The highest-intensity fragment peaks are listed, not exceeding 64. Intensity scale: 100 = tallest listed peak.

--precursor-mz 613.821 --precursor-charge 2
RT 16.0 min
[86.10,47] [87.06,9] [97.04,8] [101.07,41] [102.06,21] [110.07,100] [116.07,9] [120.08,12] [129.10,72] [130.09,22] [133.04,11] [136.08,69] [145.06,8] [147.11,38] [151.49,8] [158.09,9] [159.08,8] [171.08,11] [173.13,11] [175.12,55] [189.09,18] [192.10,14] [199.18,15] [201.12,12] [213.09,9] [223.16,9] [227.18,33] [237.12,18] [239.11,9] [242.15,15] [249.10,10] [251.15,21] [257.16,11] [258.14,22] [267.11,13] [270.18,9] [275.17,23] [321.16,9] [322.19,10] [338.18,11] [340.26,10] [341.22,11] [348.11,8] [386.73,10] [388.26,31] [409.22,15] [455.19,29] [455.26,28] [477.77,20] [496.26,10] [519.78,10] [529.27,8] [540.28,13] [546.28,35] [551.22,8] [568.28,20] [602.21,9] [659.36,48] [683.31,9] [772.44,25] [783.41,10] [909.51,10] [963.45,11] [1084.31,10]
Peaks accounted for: 175.12: y1 +R, 338.18: y2 +Y, 409.22: y3 +A, 546.28: y4 +H, 659.36: y5 +L, 772.44: y6 +L, 386.73: y6^2, 909.51: y7 +H, 455.26: y7^2, 519.78: y8^2 +E, 189.09: b2 +ST, 455.19: b4 +EH, 568.28: b5 +L, 158.09: y1-NH3, 321.16: y2-NH3, 171.08: b2-H2O, 540.28: a5, 199.18: LL-CO internal, 223.16: HL-CO internal, 227.18: LL internal, 239.11: EH-CO internal, 249.10: EH-H2O internal, 251.15: HL internal, 267.11: EH internal, 322.19: LHA internal, 86.10: immonium L/I, 102.06: immonium E, 110.07: immonium H, 136.08: immonium Y
Assignment: STEHLLHAYR (confidence 0.99)
Modifications: none | Monoisotopic mass: 1225.6204 Da | Bonds covered: 8 of 9 | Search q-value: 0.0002 | Precursor neutral mass: 1225.627 Da

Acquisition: The sample was digested using trypsin. The technique used to fragment the peptides was HCD.